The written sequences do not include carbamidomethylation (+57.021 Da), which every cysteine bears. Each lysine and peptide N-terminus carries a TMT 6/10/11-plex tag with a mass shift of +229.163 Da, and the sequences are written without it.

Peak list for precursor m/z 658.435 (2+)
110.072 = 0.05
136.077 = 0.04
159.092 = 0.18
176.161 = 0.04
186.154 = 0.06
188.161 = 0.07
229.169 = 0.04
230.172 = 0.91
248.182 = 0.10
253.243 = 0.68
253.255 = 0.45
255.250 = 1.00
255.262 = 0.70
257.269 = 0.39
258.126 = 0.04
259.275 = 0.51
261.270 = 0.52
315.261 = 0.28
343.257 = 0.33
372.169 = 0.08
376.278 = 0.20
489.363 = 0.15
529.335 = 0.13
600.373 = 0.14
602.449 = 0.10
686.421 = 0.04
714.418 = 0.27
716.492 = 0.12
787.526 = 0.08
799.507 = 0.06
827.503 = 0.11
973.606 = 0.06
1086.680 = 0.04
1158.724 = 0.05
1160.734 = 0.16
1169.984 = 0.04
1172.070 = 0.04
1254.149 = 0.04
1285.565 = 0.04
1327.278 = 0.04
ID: LWANLLK 0.99
Mods: only the fixed ones
Theoretical neutral mass: 1314.8429 Da
Intensity explained: 39%
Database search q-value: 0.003
Source protein: methylmalonyl-CoA mutase (MGAL_10B076692, A0A8B6HIH7)
Position in protein: 323-329
Protein's organism: Mytilus galloprovincialis
Observed mass: 1314.855 Da
Residues whose order the peaks leave open: none
Peak assignments: 159.092 -> imm. W, 230.172 -> tag ion, 315.261 -> a1, 343.257 -> b1, 372.169 -> internal WAN, 376.278 -> y1, 489.363 -> y2, 529.335 -> b2, 600.373 -> b3, 602.449 -> y3, 686.421 -> a4, 714.418 -> b4, 716.492 -> y4, 787.526 -> y5, 799.507 -> a5, 827.503 -> b5, 973.606 -> y6

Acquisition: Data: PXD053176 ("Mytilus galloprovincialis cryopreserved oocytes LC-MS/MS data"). The specimen is from Mytilus galloprovincialis. Conditions of this sample: material: oocytes; multiplexed conditions: seawater control, DMSO 1.5 M, ethylene glycol 1.5 M, each cryoprotectant with flash freezing or monitored slow freezing; fraction: 8. The protein sample was treated with trypsin for digestion. Instrument of acquisition: LTQ Orbitrap Elite.